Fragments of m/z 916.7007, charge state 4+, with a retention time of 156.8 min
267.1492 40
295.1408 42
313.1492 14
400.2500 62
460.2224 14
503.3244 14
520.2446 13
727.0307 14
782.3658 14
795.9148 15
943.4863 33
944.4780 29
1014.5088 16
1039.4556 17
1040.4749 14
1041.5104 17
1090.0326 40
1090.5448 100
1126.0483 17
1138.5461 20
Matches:
1. FFWGMLAEGVYLAPSQFEAGFTSLAHTSDDIKK (90%)
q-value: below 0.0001
Precursor neutral mass: 3662.774 Da
Identified fragments: y(4)+ = 503.3244, y(8)+ = 943.4863, y(9)+ = 1014.5088, y(15)++ = 795.9148, y(19)++ = 1041.5104, y(20)++ = 1090.0326, y(20)+++ = 727.0307, b(2)+ = 295.1408, b(6)+ = 782.3658, b(9)+ = 1039.4556, b(10)+ = 1138.5461, b(4)-H2O+ = 520.2446, a(2)+ = 267.1492, int. PSQ = 313.1492, int. PSQF = 460.2224

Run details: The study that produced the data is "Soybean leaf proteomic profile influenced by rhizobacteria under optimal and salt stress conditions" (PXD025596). Sampled organism(s): Glycine max. Digestion protease: trypsin. Mass spectrometer: Q Exactive HF.